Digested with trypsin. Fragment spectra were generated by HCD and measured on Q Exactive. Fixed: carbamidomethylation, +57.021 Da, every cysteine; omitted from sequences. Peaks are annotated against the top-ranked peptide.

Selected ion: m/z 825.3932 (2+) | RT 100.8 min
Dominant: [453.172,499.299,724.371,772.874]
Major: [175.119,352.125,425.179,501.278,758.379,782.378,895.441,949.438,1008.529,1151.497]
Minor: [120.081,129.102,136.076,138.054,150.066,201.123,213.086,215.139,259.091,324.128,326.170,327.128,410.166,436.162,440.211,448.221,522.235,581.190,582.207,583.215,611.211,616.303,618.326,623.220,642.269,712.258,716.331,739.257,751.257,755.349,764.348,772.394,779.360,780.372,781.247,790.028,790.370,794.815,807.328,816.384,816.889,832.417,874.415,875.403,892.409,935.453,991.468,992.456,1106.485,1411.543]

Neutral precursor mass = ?
In daltons, 1648.772, from (m/z − 1.00728) × 2.

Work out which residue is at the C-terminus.
R = arginine.

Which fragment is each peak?
mz,ion
175.119,y1 +R
499.299,y4 +PQV
758.379,y7 +GSD
895.441,y8 +H
448.221,y8²⁺
1008.529,y9 +L
618.326,y11²⁺ +NL
724.371,y13²⁺ +PD
642.269,b6
755.349,b7 +L
892.409,b8 +H
949.438,b9 +G
1151.497,b11 +SD
772.874,y14-H2O²⁺
874.415,b8-H2O
875.403,b8-NH3
816.384,parent-H2O²⁺
816.889,parent-NH3²⁺
213.086,int. DP
327.128,int. PDN
440.211,int. PDNL

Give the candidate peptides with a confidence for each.
SDPDNLLHGSDPQVR [0.90]

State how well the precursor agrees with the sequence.
The computed m/z is 825.3975; the error is therefore -5.2 ppm.

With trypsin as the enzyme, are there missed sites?
None were missed.

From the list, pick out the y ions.
y1, y4, y7, y8, y9, y11 and y13.

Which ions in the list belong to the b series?
b6, b7, b8, b9 and b11.